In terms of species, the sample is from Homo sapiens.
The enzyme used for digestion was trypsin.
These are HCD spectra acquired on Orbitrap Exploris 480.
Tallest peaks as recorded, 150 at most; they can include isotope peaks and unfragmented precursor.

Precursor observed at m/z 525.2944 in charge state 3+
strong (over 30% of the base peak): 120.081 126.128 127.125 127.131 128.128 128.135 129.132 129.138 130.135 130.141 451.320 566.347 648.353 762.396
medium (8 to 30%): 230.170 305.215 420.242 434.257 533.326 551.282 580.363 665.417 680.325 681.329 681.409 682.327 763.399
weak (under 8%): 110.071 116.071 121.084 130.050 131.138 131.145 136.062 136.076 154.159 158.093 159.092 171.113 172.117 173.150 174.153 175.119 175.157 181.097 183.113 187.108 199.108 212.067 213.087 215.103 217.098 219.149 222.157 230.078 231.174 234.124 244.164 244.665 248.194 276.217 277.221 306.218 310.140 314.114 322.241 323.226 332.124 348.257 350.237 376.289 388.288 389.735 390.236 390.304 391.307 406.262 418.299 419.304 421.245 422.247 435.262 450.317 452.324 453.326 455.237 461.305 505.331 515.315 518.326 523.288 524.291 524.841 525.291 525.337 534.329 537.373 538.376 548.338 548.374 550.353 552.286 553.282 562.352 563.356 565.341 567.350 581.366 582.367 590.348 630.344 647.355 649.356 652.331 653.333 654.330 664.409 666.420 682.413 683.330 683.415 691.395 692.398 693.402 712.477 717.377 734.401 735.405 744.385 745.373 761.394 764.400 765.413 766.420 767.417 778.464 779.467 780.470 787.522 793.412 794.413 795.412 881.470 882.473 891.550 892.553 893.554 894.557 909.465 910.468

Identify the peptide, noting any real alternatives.
(tmtpro)-EVDNFVDK(tmtpro) (0.99)

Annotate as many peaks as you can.
immonium F 120.081
immonium F iso1 121.084
tag reporter 126.128
tag reporter 127.125
tag reporter 127.131
tag reporter 128.128
tag reporter 128.135
tag reporter 129.132
tag reporter 129.138
tag reporter 130.135
tag reporter 130.141
tag reporter 131.138
tag reporter 131.145
internal VD-CO 187.108
internal VD 215.103
internal DN 230.078
whole tag 305.215
whole tag iso1 306.218
a1 406.262
b1 434.257
b1 iso1 435.262
y1 451.320
y1 iso1 452.324
y1 iso2 453.326
a2 505.331
b2-H2O 515.315
b2 533.326
b2 iso1 534.329
y2-H2O 548.338
y2 566.347
y2 iso1 567.350
b3-H2O 630.344
b3 648.353
b3 iso1 649.356
y3 665.417
y3 iso1 666.420
a4 734.401
a4 iso1 735.405
b4-H2O 744.385
b4-NH3 745.373
b4 762.396
b4 iso1 763.399
b4 iso2 764.400
a5 881.470
a5 iso1 882.473
b5 909.465
b5 iso1 910.468

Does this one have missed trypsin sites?
Missed sites: 0.

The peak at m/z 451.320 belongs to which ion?
The signal at m/z 451.320 corresponds to y1, namely the last residue (K), charge 1+.